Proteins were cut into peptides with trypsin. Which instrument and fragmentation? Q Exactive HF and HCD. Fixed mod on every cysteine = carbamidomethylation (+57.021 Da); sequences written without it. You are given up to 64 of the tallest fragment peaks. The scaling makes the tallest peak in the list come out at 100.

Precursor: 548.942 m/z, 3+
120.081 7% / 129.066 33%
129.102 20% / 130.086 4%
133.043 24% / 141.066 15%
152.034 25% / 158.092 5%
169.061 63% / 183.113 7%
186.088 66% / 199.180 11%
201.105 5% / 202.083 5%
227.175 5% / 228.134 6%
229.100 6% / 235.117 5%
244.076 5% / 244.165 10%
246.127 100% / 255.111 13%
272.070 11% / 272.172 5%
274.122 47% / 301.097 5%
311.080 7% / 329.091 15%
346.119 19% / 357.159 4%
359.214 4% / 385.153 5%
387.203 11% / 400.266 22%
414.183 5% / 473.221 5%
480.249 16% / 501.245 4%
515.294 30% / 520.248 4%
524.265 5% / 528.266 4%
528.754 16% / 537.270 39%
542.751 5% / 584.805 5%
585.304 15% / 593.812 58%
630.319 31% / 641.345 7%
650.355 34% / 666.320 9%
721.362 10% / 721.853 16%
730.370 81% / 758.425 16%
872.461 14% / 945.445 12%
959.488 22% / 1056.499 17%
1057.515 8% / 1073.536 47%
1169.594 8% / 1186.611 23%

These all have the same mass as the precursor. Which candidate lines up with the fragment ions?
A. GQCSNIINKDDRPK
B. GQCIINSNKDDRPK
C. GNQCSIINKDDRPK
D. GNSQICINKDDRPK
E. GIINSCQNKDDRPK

The answer is B.

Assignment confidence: 99%
Marked peaks: y2 = 244.165; y3 = 400.266; y4 = 515.294; y5 = 630.319; y6 = 758.425; y7 = 872.461; y8 = 959.488; y8^2+ = 480.249; y9 = 1073.536; y9^2+ = 537.270; y10 = 1186.611; y10^2+ = 593.812; y11^2+ = 650.355; y12^2+ = 730.370; b2 = 186.088; b3 = 346.119; y1-18 = 129.102; y1-17 = 130.086; y9-17 = 1056.499; y9-18^2+ = 528.266; y9-17^2+ = 528.754; y10-17 = 1169.594; y10-18^2+ = 584.805; y10-17^2+ = 585.304; y11-18^2+ = 641.345; y12-18^2+ = 721.362; y12-17^2+ = 721.853; b2-17 = 169.061; b3-17 = 329.091; a2 = 158.092; int(II-28) = 199.180; int(NS) = 202.083; int(II) = 227.175; int(IN) = 228.134; int(CI-28) = 246.127; int(CI) = 274.122; immonium C(cam) = 133.043